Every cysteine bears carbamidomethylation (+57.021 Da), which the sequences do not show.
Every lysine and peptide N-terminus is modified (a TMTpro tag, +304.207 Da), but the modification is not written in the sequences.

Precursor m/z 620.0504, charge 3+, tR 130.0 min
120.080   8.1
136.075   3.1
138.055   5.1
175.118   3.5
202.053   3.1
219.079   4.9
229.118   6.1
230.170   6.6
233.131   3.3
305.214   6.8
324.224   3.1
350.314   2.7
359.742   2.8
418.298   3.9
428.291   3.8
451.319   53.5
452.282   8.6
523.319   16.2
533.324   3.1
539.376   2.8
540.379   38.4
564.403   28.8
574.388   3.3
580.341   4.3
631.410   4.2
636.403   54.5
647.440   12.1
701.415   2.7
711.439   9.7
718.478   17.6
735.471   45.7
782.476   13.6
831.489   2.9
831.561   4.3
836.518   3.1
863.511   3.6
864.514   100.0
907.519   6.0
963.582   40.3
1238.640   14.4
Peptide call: FALVEVIAM[Oxidation]IK
Confidence in the match: 0.99
Alternative assignments: nothing close
Modifications: oxidation on M9
Molecular formula: C75[13C]14H150N14[15N]4O21S
Monoisotopic mass: 1857.1295 Da
Precursor error: -0.1 ppm
Explained intensity: 77%
Bonds covered: 10 of 10
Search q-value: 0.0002
Interpreted peaks:
- 120.08: imm(F)
- 219.08: internal AM[Oxidation]
- 229.12: internal VE
- 305.21: tag ion
- 451.32: y1+
- 452.28: b1+
- 523.32: b2+
- 564.40: y2+
- 636.40: b3+
- 647.44: y3-CH4SO+
- 711.44: y3+
- 718.48: y4-CH4SO+
- 735.47: b4+
- 782.48: y4+
- 831.56: y5-CH4SO+
- 836.52: a5+
- 864.51: b5+
- 963.58: b6+

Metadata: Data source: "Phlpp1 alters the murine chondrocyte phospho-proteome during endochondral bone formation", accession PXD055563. Source organism: Mus musculus. Digestion enzyme: trypsin. Acquisition instrument: Orbitrap Fusion Lumos.